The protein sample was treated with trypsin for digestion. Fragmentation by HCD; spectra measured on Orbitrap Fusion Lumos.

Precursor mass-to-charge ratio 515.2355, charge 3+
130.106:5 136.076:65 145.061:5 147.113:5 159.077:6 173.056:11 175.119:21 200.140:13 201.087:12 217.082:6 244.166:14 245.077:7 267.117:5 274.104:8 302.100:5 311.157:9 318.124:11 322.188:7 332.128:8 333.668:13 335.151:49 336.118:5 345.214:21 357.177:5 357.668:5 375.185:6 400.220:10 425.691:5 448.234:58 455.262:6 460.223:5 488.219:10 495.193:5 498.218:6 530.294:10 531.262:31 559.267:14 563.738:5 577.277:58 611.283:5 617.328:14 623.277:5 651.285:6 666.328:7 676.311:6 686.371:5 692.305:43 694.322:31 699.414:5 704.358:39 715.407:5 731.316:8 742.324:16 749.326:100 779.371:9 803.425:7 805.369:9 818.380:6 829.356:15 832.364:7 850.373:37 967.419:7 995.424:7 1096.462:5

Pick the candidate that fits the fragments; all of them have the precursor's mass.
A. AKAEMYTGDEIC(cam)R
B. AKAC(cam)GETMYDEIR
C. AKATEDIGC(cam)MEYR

AKAEMYTGDEIC(cam)R, listed as A.

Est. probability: 0.99
Peak annotations: 749.326 y6, 136.076 imm. Y, 577.277 y4, 448.234 y3, 335.151 y2, 692.305 y5, 850.373 y7, 694.322 b6, 531.262 b5, 175.119 y1, 559.267 y4-18, 200.140 b2, 201.087 AE internal, 318.124 y2-17, 173.056 GD internal, 400.220 b4, 332.128 AEM internal, 731.316 y6-18, 274.104 TGD internal, 666.328 a6, 967.419 b9, 245.077 DE internal, 995.424 y8-18, 832.364 y7-18, 498.218 y8-18^2+, 676.311 b6-18, 217.082 DE-28 internal, 159.077 TG internal, 302.100 GDE internal, 563.738 y9-18^2+, 495.193 AEMY internal, 1096.462 b10, 460.223 KAEM internal, 145.061 GD-28 internal, 425.691 y7^2+
Apparently also in the isolation window: FKDGYMVSSGQPTK, charge 3, m/z 515.59; its peaks: 147.113 y1, 345.214 y3, 530.294 y5, 611.283 b5, 617.328 y6, 704.358 y7, 742.324 b6, 803.425 y8